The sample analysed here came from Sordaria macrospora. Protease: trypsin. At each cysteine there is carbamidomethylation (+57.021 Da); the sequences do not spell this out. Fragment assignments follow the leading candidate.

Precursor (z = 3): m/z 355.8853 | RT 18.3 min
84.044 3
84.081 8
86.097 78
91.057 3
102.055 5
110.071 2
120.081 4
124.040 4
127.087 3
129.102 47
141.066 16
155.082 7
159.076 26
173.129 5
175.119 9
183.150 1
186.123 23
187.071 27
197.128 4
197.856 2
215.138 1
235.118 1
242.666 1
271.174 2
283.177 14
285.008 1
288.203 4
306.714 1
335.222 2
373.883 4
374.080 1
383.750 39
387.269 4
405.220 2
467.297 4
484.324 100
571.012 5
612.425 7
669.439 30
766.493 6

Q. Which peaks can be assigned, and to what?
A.
175.12  y1 +R
288.20  y2 +I
387.27  y3 +V
484.32  y4 +P
242.67  y4²⁺
612.43  y5 +K
306.71  y5²⁺
669.44  y6 +G
335.22  y6²⁺
766.49  y7 +P
383.75  y7²⁺
187.07  b2 +GE
271.17  y2-NH3
467.30  y4-NH3
159.08  a2
127.09  int PG-CO
155.08  int PG
186.12  int GK
197.13  int PV
283.18  int PGK
84.04  imm. E-H2O
84.08  imm. K-NH3
86.10  imm. L/I
102.06  imm. E

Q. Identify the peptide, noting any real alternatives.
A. GEIPGKPVIR (secure, 99%)

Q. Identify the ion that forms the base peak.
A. That peak, m/z 484.324, is y4: the last 4 residues (PVIR), charge 1+.

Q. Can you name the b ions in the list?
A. b2.